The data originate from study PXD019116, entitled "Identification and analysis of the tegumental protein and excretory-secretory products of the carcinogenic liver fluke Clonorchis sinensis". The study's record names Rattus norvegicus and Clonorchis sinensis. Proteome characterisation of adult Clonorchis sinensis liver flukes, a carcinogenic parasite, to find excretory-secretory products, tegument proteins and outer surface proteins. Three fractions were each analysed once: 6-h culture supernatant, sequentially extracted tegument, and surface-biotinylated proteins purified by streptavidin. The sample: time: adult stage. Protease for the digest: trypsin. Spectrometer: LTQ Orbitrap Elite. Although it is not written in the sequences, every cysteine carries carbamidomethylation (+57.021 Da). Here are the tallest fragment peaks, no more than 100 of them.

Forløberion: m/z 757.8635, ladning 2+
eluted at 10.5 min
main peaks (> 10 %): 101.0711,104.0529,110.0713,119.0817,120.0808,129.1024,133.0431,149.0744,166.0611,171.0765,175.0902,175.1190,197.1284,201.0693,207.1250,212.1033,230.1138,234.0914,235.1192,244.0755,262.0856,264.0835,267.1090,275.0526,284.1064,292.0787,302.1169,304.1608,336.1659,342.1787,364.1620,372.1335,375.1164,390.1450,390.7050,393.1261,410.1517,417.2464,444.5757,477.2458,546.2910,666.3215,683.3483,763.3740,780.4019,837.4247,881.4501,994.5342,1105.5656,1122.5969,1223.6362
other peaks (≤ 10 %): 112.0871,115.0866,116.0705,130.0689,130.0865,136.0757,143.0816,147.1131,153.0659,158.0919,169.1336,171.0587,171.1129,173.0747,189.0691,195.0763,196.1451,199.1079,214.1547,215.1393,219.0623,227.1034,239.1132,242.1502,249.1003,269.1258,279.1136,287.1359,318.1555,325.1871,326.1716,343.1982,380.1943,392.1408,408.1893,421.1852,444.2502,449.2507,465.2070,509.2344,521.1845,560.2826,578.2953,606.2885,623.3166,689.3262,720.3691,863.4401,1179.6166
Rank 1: MCTQITPHEIER
Probability correct: 0.99
Runners-up: none found
Monoisotopic mass: 1513.7017 Da | Error: +7.1 ppm | Explained intensity: 68% | Bonds covered: 10 of 11 | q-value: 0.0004 | Measured neutral mass: 1513.712 Da
Fragment matches:
101.0711 → Imm-Q
104.0529 → Imm-M
110.0713 → Imm-H
112.0871 → Imm-R-NH3
133.0431 → Imm-C(cam)
158.0919 → y1-NH3
171.1129 → int(TP-CO)
175.1190 → y1
197.1284 → int(IT-H2O)
199.1079 → int(TP)
207.1250 → int(PH-CO)
212.1033 → int(TQ-H2O)
214.1547 → int(QI-CO)
215.1393 → int(IT)
230.1138 → int(TQ)
234.0914 → int(CT-CO)
235.1192 → int(PH)
239.1132 → int(HE-CO)
242.1502 → int(QI)
244.0755 → int(CT-H2O)
249.1003 → int(HE-H2O)
262.0856 → int(CT)
264.0835 → a2
267.1090 → int(HE)
287.1359 → y2-NH3
292.0787 → b2
304.1608 → y2
318.1555 → int(TPH-H2O)
325.1871 → int(TQI-H2O)
336.1659 → int(TPH)
343.1982 → int(TQI)
364.1620 → int(PHE)
372.1335 → int(CTQ-H2O)
375.1164 → b3-H2O
380.1943 → int(HEI)
390.1450 → int(CTQ)
390.7050 → y6++
393.1261 → b3
417.2464 → y3
449.2507 → int(ITPH)
465.2070 → int(TPHE)
477.2458 → int(PHEI)
509.2344 → int(HEIE)
521.1845 → b4
546.2910 → y4
606.2885 → b10++
666.3215 → y5-NH3
683.3483 → y5
763.3740 → y6-NH3
780.4019 → y6
863.4401 → y7-H2O
881.4501 → y7
994.5342 → y8
1105.5656 → y9-NH3
1122.5969 → y9
1223.6362 → y10